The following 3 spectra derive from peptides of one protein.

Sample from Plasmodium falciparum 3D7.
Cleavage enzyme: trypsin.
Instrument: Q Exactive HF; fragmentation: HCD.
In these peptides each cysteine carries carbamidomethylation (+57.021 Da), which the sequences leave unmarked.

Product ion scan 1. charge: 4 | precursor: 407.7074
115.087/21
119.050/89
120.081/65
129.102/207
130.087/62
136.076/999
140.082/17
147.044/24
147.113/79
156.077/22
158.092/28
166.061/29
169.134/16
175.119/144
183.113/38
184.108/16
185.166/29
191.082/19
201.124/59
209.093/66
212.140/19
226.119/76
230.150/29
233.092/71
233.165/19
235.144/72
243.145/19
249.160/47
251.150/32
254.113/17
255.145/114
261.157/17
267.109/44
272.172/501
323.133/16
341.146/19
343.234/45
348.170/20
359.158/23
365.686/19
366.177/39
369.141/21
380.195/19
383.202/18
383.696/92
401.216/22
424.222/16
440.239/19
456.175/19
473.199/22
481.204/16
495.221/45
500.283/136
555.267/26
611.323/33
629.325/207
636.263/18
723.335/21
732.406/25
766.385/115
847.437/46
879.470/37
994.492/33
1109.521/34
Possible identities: {"LYNKDDIHEVEPR": "99%"}
Assigned peaks:
- 136.08: immonium Y
- 158.09: y1-NH3+
- 175.12: y1+
- 243.15: internal-NK
- 249.16: a2+
- 251.15: internal-IH
- 255.15: y2-NH3+
- 267.11: internal-HE
- 272.17: y2+
- 359.16: internal-KDD
- 366.18: internal-DIH
- 380.20: internal-IHE
- 383.20: y3-H2O+
- 383.70: y6++
- 401.22: y3+
- 440.24: y7++
- 473.20: internal-NKDD
- 481.20: internal-DDIH
- 495.22: internal-DIHE
- 500.28: y4+
- 555.27: y9++
- 629.33: y5+
- 766.39: y6+
- 879.47: y7+
- 994.49: y8+
- 1109.52: y9+

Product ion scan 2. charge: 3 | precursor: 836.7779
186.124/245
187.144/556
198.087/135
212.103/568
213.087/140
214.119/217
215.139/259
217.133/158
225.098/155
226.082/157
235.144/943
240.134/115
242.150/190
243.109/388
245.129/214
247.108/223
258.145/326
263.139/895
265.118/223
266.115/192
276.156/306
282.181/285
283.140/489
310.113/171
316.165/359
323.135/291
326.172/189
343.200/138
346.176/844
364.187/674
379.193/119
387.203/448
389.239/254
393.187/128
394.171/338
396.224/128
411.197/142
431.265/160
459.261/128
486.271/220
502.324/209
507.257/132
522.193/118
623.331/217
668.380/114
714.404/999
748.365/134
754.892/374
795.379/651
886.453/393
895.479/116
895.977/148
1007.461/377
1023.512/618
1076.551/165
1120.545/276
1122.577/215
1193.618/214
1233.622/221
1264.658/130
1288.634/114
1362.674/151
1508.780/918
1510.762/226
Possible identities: {"VYTIQNPALPFAAVHGDPDIIEK": "99%"}
Assigned peaks:
- 187.14: internal-TI-CO
- 212.10: internal-NP
- 213.09: internal-DP
- 215.14: internal-TI
- 235.14: a2+
- 242.15: internal-IQ
- 243.11: internal-QN
- 245.13: b2-H2O+
- 247.11: internal-YT-H2O
- 258.15: y2-H2O+
- 263.14: b2+
- 265.12: internal-YT
- 276.16: y2+
- 282.18: internal-PAL
- 283.14: internal-NPA
- 310.11: internal-HGD
- 316.17: internal-PFA
- 326.17: internal-PDI
- 343.20: internal-TIQ
- 346.18: b3-H2O+
- 364.19: b3+
- 387.20: internal-PFAA
- 389.24: y3+
- 396.22: internal-NPAL
- 411.20: internal-QNPA
- 459.26: b4-H2O+
- 486.27: internal-PFAAV
- 502.32: y4+
- 623.33: internal-PFAAVH
- 714.40: y6+
- 754.89: y14++
- 886.45: y8+
- 895.48: y17++
- 895.98: y17++ M+1
- 1023.51: y9+
- 1122.58: y10+
- 1193.62: y11+
- 1264.66: y12+
- 1508.78: y14+

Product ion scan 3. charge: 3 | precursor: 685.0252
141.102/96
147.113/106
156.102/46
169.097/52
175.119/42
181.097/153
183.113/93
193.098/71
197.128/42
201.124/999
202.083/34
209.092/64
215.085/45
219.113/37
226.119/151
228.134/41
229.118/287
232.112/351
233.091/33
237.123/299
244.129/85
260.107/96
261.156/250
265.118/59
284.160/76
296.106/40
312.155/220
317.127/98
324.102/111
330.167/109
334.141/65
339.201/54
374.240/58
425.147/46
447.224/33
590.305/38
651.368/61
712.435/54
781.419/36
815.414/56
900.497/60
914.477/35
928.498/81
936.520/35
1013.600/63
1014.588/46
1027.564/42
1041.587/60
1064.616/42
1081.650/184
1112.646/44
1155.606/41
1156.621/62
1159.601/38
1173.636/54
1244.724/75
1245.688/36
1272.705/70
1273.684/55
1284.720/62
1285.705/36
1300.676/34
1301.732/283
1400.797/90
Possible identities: {"DLTYCVGYGGVRPQLINK": "99%"}
Assigned peaks:
- 147.11: y1+
- 201.12: a2+
- 226.12: internal-PQ
- 228.13: internal-IN
- 229.12: b2+
- 232.11: internal-CV-CO
- 237.12: internal-TY-CO
- 244.13: y2-NH3+
- 260.11: internal-CV
- 261.16: y2+
- 265.12: internal-TY
- 296.11: internal-YC-CO
- 312.16: b3-H2O+
- 317.13: internal-CVG
- 324.10: internal-YC
- 330.17: b3+
- 339.20: internal-PQL
- 374.24: y3+
- 425.15: internal-TYC
- 651.37: y12++
- 712.44: y6+
- 1064.62: y10-NH3+
- 1081.65: y10+
- 1301.73: y12+
- 1400.80: y13+

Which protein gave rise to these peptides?
Malate:quinone oxidoreductase (PF3D7_0616800, C6KT09).

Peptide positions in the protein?
LYNKDDIHEVEPR (196-208), VYTIQNPALPFAAVHGDPDIIEK (329-351), DLTYCVGYGGVRPQLINK (435-452).

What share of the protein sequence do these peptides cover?
Covered: 54 of 521 residues = 10%.